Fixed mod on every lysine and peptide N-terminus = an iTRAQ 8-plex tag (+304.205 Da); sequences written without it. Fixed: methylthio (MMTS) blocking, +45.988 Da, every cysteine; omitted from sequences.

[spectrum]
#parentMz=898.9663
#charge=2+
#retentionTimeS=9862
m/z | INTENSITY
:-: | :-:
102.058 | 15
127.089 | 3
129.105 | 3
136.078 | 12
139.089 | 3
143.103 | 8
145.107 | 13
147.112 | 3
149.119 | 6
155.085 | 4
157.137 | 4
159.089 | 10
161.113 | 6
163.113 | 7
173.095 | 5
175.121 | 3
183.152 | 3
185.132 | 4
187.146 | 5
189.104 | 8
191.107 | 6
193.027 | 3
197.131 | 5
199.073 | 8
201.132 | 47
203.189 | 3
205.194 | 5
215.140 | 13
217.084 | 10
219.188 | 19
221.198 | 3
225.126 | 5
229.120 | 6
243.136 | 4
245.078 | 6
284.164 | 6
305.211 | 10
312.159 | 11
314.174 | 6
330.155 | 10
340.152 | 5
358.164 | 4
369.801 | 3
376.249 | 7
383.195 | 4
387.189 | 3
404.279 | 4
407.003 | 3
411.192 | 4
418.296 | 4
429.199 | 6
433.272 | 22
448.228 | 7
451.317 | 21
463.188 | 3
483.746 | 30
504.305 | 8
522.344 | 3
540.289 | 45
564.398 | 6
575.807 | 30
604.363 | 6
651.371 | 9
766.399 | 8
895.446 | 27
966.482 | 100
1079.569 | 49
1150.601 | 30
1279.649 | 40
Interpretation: QAFDEAIAELDTLG [secure]
Chemical formula: C72[13C]7H125N18[15N]O28 | Calculated monoisotopic mass: 1795.9147 Da | Error: +1.9 ppm | Backbone bonds with an ion: 9 of 13 | Peptide ends: one end was not made by the enzyme | Order not fixed by the main ion series: L10-G14
Peak assignments: [(433.272, "b1"), (504.305, "b2"), (651.371, "b3"), (766.399, "b4"), (895.446, "b5"), (966.482, "b6"), (1079.569, "b7"), (1150.601, "b8"), (1279.649, "b9"), (387.189, "y4-H2O"), (429.199, "int(DEAI)"), (305.211, "intact tag")]

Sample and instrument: Species in the dataset: Lupinus albus and Lupinus mutabilis. Recorded for this sample: material: embryonic axes; time: 96 h in vitro culture; medium: Heller medium. Digestion protease: trypsin. Data were collected on Q Exactive.